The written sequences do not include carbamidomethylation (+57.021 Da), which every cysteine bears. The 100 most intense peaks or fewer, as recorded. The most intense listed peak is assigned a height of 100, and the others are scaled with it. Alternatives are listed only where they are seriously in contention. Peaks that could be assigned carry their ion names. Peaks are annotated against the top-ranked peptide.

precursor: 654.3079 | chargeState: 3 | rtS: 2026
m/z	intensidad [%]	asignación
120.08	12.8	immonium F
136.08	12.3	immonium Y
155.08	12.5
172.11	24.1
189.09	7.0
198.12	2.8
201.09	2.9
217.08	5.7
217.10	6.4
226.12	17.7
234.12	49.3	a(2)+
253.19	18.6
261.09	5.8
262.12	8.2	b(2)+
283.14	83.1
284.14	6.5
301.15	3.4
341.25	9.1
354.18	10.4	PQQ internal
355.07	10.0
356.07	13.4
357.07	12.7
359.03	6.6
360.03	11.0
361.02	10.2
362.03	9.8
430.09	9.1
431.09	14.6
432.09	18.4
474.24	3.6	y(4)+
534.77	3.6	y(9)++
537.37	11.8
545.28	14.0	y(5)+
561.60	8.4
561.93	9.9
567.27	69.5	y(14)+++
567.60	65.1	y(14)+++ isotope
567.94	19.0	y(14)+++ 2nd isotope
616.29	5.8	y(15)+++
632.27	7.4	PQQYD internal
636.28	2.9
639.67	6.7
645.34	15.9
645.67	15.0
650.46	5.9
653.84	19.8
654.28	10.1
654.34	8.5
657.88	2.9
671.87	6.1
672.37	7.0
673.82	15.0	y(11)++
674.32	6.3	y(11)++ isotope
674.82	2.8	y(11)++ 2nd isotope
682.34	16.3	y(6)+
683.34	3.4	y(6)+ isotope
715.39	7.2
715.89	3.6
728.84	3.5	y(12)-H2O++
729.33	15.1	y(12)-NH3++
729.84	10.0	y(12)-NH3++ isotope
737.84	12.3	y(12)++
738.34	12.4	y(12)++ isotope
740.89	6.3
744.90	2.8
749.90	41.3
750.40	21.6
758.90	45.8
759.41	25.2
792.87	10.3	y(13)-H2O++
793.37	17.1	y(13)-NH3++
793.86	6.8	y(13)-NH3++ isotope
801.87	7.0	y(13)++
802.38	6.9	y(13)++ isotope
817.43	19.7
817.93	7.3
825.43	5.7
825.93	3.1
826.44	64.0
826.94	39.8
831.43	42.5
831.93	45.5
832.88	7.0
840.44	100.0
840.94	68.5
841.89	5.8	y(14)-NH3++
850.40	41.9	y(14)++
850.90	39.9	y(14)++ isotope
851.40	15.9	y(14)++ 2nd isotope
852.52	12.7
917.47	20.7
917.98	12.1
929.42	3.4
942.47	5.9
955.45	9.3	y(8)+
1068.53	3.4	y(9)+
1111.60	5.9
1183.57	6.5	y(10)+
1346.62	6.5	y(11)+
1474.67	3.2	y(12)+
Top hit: NFPQQYDLCIHAQNGR
ID confidence: confident
Not ruled out: none found
Modifications: only the fixed ones | Chemical formula: C84H125N27O26S | Error: +0.5 ppm | Explained intensity: 34% | Cleavages seen: 11 of 15 | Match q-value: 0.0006 | From protein: Zinc finger CCCH domain-containing protein 7B (ZC3H7B, Q9UGR2) | Organism: Homo sapiens | Neutral mass: 1959.902 Da

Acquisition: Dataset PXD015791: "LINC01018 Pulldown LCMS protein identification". The sample was taken from Homo sapiens. Recorded for this sample: strain: humanized TK-NOG mouse; material: liver tissue lysate; treatment: LINC01018 RNA pull-down; extract: biotin-RNA pull-down eluate. Cleavage enzyme: trypsin. Instrument = Orbitrap Fusion Lumos; fragmentation = HCD.